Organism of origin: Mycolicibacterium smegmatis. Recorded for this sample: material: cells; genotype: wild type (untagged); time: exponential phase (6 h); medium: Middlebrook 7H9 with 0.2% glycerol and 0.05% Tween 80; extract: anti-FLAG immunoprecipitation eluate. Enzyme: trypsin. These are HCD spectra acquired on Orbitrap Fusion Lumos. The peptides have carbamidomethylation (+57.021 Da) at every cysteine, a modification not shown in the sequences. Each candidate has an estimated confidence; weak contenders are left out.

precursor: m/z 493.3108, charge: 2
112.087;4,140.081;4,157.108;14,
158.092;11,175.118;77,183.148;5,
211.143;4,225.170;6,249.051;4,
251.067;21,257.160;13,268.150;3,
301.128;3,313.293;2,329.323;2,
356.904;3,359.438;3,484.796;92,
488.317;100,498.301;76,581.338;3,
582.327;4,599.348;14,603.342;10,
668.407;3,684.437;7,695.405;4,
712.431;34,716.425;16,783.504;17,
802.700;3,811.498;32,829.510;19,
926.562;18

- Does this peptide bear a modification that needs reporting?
  None to report.

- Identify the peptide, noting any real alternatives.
  1. RLIDTLVR (prob. 0.99)

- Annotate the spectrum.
  488.317: y4, 484.796: prec-NH3(2+), 175.118: y1, 498.301: b4, 712.431: b6, 811.498: b7, 829.510: y7, 783.504: a7, 716.425: y6, 599.348: b5, 157.108: y1-H2O, 257.160: y2-NH3, 158.092: y1-NH3, 603.342: y5, 684.437: a6, 695.405: b6-NH3, 582.327: b5-NH3, 112.087: imm. R-NH3, 581.338: b5-H2O

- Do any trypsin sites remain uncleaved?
  missed=1; after R1.

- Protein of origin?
  UvrABC system protein A (uvrA, A0QYW4), residues 537 to 544.

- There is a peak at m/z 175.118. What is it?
  The annotation at m/z 175.118 is y1, which stands for the last residue (R), charge 1+.